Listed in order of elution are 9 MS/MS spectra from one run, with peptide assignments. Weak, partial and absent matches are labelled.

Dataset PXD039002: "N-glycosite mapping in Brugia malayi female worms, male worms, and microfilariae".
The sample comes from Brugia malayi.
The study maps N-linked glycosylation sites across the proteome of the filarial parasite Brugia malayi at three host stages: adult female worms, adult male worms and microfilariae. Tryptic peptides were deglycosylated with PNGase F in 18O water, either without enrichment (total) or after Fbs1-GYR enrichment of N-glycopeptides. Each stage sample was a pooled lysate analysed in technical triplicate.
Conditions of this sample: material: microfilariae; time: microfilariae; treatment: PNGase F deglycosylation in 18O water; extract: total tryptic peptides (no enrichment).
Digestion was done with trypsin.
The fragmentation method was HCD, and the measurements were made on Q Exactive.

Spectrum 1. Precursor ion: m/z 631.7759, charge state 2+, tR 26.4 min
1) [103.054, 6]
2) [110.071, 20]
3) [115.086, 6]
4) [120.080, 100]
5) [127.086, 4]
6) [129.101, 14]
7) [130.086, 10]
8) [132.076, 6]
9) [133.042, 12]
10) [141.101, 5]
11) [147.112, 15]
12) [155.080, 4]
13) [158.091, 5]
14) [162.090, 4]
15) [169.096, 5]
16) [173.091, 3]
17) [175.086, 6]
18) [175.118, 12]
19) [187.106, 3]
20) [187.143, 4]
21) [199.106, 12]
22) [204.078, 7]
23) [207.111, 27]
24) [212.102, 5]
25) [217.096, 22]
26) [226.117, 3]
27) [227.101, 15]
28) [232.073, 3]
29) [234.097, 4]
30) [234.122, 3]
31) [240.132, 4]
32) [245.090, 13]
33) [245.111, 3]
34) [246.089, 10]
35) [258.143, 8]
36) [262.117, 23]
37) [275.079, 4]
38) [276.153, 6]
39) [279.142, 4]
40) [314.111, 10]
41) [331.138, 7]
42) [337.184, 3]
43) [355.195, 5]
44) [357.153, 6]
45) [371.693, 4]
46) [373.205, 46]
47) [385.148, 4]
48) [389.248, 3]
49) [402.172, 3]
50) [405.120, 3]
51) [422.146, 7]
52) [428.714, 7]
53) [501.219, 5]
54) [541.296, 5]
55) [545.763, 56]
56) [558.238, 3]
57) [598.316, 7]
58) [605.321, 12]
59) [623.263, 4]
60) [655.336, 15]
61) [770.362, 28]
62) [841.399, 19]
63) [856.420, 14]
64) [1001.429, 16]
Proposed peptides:
#1 FNC[Carbamidomethyl]AN[Deamidated]GGPAPEK 99%
Modified residues: carbamidomethylation on C3 and deamidation on N5; Matched intensity: 61%; Observed mass: 1261.537 Da
Peak labels: 120.080 (Imm-F), 127.086 (internal GP-CO), 129.101 (y1-H2O), 130.086 (y1-NH3), 133.042 (Imm-C(cam)), 141.101 (internal PA-CO), 147.112 (y1), 155.080 (internal GP), 169.096 (internal PA), 199.106 (internal PE-CO), 204.078 (internal C[Carbamidomethyl]A-CO), 212.102 (internal GGP), 226.117 (internal GPA), 227.101 (internal PE), 232.073 (internal C[Carbamidomethyl]A), 234.122 (a2), 245.090 (b2-NH3), 258.143 (y2-H2O), 262.117 (b2), 275.079 (internal NC[Carbamidomethyl]), 276.153 (y2), 355.195 (y3-H2O), 373.205 (y3), 405.120 (b3-NH3), 422.146 (b3), 501.219 (y10++), 541.296 (y5), 558.238 (y11++), 598.316 (y6), 623.263 (precursor-NH3++), 655.336 (y7), 770.362 (y8), 841.399 (y9), 1001.429 (y10)

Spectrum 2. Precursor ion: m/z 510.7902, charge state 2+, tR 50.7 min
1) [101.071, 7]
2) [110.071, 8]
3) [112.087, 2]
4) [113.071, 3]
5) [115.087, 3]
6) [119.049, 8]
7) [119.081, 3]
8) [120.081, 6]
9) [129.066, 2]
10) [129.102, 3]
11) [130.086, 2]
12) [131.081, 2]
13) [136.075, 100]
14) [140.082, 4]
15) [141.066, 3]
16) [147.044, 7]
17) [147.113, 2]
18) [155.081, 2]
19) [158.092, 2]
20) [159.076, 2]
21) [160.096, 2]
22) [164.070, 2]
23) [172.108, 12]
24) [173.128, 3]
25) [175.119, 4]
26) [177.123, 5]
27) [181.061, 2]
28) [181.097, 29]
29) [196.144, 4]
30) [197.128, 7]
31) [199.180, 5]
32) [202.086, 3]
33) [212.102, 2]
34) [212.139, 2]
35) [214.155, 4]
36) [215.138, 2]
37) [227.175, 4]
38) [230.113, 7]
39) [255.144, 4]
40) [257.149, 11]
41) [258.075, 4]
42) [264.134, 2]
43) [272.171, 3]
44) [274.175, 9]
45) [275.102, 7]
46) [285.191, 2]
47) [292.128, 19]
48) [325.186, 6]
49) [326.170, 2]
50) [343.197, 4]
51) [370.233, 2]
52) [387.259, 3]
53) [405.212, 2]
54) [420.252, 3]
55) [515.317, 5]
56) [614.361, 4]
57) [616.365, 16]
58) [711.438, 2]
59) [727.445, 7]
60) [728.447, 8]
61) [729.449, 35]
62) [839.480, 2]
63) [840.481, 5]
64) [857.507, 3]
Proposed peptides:
#1 YQLTQLPR via the M+2 peak 45%
#2 YQDIVAAIK 10%
Observed mass: 1019.566 Da (M+2 peak)
Peak labels (best match): 101.071 (Imm-Q), 112.087 (Imm-R-NH3), 136.075 (Imm-Y), 158.092 (y1-NH3), 175.119 (y1), 255.144 (y2-NH3), 264.134 (a2), 272.171 (y2), 275.102 (b2-NH3), 292.128 (b2), 325.186 (internal QLT-H2O), 343.197 (internal QLT), 405.212 (b3), 614.361 (y5), 727.445 (y6), 728.447 (y6 M+1), 729.449 (y6 M+2)

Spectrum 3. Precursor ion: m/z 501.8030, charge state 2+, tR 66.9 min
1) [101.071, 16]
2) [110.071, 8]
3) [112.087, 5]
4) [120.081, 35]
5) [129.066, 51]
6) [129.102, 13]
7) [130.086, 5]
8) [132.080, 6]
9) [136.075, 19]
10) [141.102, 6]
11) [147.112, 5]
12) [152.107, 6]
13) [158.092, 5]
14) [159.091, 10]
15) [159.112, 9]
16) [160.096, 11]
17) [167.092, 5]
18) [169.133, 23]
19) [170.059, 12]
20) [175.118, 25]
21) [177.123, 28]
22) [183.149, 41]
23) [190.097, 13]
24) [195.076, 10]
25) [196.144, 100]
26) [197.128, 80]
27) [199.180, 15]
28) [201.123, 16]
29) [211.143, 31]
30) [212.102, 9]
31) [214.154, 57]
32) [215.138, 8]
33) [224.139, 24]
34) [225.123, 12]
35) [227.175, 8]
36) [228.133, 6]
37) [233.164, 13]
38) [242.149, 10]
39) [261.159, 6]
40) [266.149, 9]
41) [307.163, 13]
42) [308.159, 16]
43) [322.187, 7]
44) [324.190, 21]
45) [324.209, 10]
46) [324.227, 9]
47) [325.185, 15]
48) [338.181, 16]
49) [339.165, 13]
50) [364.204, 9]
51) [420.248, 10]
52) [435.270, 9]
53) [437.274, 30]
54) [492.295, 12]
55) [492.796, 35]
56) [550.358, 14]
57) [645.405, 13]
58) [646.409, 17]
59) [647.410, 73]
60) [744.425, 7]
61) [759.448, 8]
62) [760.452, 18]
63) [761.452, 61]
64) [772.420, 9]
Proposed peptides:
#1 QINPILFR via the M+2 peak 85%
Modified residues: none; Matched intensity: 37%; Observed mass: 1001.591 Da (M+2 peak)
Peak labels: 101.071 (a1), 112.087 (Imm-R-NH3), 120.081 (Imm-F), 158.092 (y1-NH3), 175.118 (y1), 214.154 (a2), 224.139 (b2-H2O), 225.123 (b2-NH3), 242.149 (b2), 322.187 (y2), 324.227 (internal PIL), 325.185 (internal INP), 338.181 (b3-H2O), 339.165 (b3-NH3), 435.270 (y3), 645.405 (y5), 646.409 (y5 M+1), 647.410 (y5 M+2), 759.448 (y6), 760.452 (y6 M+1), 761.452 (y6 M+2)

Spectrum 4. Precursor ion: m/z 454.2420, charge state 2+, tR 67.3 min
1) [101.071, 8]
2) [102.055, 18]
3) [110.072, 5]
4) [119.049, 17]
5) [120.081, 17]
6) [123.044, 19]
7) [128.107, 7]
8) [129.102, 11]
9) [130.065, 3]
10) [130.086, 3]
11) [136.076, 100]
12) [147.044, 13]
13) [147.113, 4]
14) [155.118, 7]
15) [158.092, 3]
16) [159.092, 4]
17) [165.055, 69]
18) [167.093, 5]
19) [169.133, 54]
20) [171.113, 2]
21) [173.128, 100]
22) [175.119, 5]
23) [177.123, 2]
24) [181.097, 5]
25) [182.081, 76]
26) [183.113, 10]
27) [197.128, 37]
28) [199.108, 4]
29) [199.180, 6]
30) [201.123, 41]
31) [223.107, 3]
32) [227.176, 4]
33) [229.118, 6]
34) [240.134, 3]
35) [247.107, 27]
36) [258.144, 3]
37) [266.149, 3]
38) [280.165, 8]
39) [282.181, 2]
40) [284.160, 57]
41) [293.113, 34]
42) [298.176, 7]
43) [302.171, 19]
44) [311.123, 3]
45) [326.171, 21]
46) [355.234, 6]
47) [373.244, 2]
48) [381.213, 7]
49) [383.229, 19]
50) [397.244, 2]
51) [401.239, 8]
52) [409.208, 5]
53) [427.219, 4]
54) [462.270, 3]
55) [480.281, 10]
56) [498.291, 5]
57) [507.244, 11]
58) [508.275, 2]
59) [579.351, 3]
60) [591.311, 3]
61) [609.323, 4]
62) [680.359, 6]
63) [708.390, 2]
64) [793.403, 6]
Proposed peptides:
#1 TVTVPVEY 99%
Modified residues: none; Matched intensity: 68%; Observed mass: 906.469 Da; Cleavage: one end was not made by the enzyme
Peak labels: 102.055 (Imm-E), 136.076 (Imm-Y), 169.133 (internal VP-CO), 173.128 (a2), 182.081 (y1), 183.113 (b2-H2O), 197.128 (internal VP), 201.123 (b2), 229.118 (internal VE), 280.165 (internal TVP-H2O), 284.160 (b3-H2O), 293.113 (y2-H2O), 298.176 (internal TVP), 302.171 (b3), 311.123 (y2), 326.171 (internal PVE), 373.244 (a4), 383.229 (b4-H2O), 397.244 (internal VTVP), 401.239 (b4), 480.281 (b5-H2O), 498.291 (b5), 507.244 (y4), 579.351 (b6-H2O), 708.390 (b7-H2O)

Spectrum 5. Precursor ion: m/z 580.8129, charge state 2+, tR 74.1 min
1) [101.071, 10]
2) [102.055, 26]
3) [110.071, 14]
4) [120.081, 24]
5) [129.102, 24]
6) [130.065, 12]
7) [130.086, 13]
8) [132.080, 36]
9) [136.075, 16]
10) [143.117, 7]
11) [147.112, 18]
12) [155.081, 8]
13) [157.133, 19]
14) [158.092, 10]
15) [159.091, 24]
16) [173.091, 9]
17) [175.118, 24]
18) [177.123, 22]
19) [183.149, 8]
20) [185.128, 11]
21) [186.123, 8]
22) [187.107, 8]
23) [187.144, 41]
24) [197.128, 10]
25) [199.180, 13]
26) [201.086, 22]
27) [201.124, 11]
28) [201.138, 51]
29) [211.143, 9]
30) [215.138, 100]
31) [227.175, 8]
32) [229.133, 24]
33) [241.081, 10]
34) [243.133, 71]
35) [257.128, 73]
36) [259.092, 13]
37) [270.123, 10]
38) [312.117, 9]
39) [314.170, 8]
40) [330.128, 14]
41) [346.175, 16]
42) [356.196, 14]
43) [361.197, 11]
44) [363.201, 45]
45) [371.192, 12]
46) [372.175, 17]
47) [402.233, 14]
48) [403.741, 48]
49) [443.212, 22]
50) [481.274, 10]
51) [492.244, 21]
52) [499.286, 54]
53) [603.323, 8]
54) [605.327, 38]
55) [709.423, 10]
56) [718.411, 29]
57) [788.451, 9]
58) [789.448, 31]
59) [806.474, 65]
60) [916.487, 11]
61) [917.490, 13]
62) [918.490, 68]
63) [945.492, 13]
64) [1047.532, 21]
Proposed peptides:
#1 IEEAIIEWR via the M+2 peak 90%
Modified residues: none; Matched intensity: 30%; Observed mass: 1159.611 Da (M+2 peak)
Peak labels: 102.055 (Imm-E), 158.092 (y1-NH3), 159.091 (Imm-W), 175.118 (y1), 215.138 (a2), 243.133 (b2), 312.117 (internal EEA-H2O), 314.170 (internal EAI), 330.128 (internal EEA), 361.197 (y2), 372.175 (b3), 443.212 (b4), 603.323 (y4), 916.487 (y7), 917.490 (y7 M+1), 918.490 (y7 M+2)

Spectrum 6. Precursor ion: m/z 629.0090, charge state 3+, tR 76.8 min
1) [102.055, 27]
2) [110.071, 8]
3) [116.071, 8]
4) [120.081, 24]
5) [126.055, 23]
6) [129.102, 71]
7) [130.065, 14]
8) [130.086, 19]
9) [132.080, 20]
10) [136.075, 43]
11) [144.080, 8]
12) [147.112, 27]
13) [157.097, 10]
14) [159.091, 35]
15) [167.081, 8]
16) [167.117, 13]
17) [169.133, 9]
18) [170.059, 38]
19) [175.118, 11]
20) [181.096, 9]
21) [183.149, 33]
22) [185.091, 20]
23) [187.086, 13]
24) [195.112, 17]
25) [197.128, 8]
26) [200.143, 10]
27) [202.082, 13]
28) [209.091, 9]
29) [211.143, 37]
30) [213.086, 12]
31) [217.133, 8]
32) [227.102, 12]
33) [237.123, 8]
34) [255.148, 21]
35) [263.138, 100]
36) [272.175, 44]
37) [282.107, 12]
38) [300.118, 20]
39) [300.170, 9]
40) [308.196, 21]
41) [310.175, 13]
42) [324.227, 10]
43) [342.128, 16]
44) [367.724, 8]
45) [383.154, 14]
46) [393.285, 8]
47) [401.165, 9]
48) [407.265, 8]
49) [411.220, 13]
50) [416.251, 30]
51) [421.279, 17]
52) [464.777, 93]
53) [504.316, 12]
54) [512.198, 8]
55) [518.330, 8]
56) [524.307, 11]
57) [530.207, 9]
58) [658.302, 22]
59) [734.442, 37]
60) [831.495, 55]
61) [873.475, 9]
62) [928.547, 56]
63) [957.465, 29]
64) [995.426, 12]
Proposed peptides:
#1 WIKPSDTEPPPLLTYK 99%
Modified residues: none; Matched intensity: 54%; Observed mass: 1884.005 Da; Cleavage: one end was not made by the enzyme
Peak labels: 102.055 (Imm-E), 129.102 (y1-H2O), 130.086 (y1-NH3), 136.075 (Imm-Y), 147.112 (y1), 159.091 (Imm-W), 272.175 (a2), 282.107 (internal PSD-H2O), 300.118 (internal PSD), 300.170 (b2), 308.196 (internal PPL), 310.175 (y2), 324.227 (internal PLL), 367.724 (y6++), 401.165 (internal PSDT), 411.220 (y3), 416.251 (y7++), 421.279 (internal PPLL), 464.777 (y8++), 518.330 (internal PPPLL), 524.307 (y4), 530.207 (internal PSDTE), 734.442 (y6), 831.495 (y7), 928.547 (y8), 957.465 (b8)

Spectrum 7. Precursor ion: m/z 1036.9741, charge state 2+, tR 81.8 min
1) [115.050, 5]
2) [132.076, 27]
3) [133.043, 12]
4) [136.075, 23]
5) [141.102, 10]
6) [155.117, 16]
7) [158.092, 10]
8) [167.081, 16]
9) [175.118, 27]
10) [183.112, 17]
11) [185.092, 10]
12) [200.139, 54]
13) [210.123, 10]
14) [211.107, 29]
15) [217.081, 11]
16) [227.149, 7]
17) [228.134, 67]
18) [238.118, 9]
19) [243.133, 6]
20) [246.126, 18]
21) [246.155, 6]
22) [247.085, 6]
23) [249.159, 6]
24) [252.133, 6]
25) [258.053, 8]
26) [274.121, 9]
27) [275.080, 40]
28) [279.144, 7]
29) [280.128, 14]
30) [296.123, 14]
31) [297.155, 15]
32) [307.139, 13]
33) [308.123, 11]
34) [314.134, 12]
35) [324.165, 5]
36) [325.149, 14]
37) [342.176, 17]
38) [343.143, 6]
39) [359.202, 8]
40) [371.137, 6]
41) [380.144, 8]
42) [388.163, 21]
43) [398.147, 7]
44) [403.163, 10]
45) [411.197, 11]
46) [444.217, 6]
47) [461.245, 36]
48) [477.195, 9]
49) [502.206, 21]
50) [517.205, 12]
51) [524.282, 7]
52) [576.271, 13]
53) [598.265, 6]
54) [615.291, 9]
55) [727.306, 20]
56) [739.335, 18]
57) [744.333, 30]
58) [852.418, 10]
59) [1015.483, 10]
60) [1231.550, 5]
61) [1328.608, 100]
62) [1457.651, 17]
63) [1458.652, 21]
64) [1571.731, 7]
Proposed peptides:
#1 NLNC[Carbamidomethyl]LEPSEYLYDNTAR via the M+1 peak 99%
Modified residues: carbamidomethylation on C4; Matched intensity: 78%; Observed mass: 2071.934 Da (M+1 peak)
Peak labels: 133.043 (Imm-C(cam)), 136.075 (Imm-Y), 158.092 (y1-NH3), 167.081 (internal PS-H2O), 175.118 (y1), 185.092 (internal PS), 200.139 (a2), 210.123 (b2-H2O), 211.107 (b2-NH3), 217.081 (internal SE), 228.134 (b2), 243.133 (internal LE), 246.126 (internal C[Carbamidomethyl]L-CO), 246.155 (y2), 247.085 (internal NC[Carbamidomethyl]-CO), 274.121 (internal C[Carbamidomethyl]L), 275.080 (internal NC[Carbamidomethyl]), 296.123 (internal EPS-H2O), 314.134 (internal EPS), 324.165 (b3-H2O), 325.149 (b3-NH3), 342.176 (b3), 380.144 (internal SEY), 388.163 (internal LNC[Carbamidomethyl]), 403.163 (internal C[Carbamidomethyl]LE), 444.217 (y4-NH3), 461.245 (y4), 477.195 (internal PSEY), 502.206 (b4), 517.205 (internal NC[Carbamidomethyl]LE), 576.271 (y5), 598.265 (b5-NH3), 615.291 (b5), 727.306 (b6-NH3), 739.335 (y6), 744.333 (b6), 852.418 (y7), 1015.483 (y8), 1231.550 (y10), 1328.608 (y11), 1457.651 (y12), 1458.652 (y12 M+1)

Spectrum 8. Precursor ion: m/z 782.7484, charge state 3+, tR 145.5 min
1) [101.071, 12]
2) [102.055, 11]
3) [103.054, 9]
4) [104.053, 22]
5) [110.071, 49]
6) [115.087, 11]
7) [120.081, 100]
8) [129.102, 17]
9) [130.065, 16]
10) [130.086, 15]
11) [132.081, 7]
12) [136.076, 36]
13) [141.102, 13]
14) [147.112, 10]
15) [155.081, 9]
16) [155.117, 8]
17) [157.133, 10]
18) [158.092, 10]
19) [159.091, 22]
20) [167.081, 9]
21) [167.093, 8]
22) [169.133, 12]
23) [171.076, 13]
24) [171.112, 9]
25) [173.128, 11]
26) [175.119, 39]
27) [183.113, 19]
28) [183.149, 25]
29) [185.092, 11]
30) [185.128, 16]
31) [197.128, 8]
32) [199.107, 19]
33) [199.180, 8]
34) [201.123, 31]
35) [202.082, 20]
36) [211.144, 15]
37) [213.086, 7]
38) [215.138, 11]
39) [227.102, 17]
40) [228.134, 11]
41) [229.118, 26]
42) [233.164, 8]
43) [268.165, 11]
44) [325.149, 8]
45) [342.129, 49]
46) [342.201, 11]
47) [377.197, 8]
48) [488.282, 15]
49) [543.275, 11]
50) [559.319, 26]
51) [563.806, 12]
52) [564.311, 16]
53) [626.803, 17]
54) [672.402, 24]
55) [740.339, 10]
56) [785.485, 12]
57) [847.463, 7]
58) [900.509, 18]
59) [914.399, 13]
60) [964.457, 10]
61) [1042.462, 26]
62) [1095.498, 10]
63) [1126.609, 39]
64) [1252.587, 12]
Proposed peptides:
#1 IDISNLSTATTTPEDILAALER via the M+2 peak 90%
Modified residues: none; Matched intensity: 32%; Observed mass: 2345.223 Da (M+2 peak)
Peak labels: 102.055 (Imm-E), 158.092 (y1-NH3), 175.119 (y1), 201.123 (a2), 229.118 (b2), 342.129 (internal PED), 342.201 (b3), 488.282 (y4), 543.275 (b5), 559.319 (y5), 563.806 (y10++), 564.311 (y10++ M+1), 672.402 (y6), 785.485 (y7), 900.509 (y8), 1126.609 (y10)

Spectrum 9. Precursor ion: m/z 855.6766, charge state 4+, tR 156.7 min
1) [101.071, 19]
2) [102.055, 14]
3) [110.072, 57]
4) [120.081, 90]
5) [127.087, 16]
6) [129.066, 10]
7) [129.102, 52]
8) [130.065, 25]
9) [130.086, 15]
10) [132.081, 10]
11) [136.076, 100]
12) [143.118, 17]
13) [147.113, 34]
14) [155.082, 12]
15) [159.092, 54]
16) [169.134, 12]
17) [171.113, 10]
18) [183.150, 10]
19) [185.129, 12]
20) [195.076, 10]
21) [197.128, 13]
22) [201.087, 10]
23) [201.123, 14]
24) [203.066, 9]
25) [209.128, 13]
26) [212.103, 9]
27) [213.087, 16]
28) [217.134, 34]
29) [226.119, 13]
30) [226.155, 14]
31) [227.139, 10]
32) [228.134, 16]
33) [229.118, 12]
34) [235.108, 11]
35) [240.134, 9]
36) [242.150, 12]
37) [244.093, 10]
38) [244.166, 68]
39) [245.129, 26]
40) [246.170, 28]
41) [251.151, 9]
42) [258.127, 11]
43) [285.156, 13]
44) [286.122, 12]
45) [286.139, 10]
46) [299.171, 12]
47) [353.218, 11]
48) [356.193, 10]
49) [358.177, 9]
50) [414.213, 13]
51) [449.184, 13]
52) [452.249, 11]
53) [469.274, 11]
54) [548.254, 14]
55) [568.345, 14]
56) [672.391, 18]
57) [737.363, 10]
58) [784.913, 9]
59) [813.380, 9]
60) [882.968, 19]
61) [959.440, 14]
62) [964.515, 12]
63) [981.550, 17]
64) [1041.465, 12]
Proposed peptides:
#1 LGVQAVWLNPFLYSDDFNDAVQDHLTVDPK via the M+3 peak 55%
Observed mass: 3418.677 Da (M+3 peak)
Peak labels: 101.071 (Imm-Q), 110.072 (Imm-H), 120.081 (Imm-F), 129.102 (y1-H2O), 130.086 (y1-NH3), 136.076 (Imm-Y), 143.118 (a2), 147.113 (y1), 159.092 (Imm-W), 171.113 (b2), 201.123 (internal TV), 203.066 (internal SD), 212.103 (internal NP), 213.087 (internal DP), 217.134 (internal PF-CO), 226.155 (y2-H2O), 227.139 (y2-NH3), 228.134 (internal VQ), 244.093 (internal QD), 244.166 (y2), 245.129 (internal PF), 251.151 (internal HL), 285.156 (internal GVQ), 286.139 (internal DAV), 299.171 (internal VQA), 356.193 (internal GVQA), 414.213 (internal WLN), 452.249 (b5-NH3), 469.274 (b5), 568.345 (b6), 672.391 (y6), 981.550 (b9)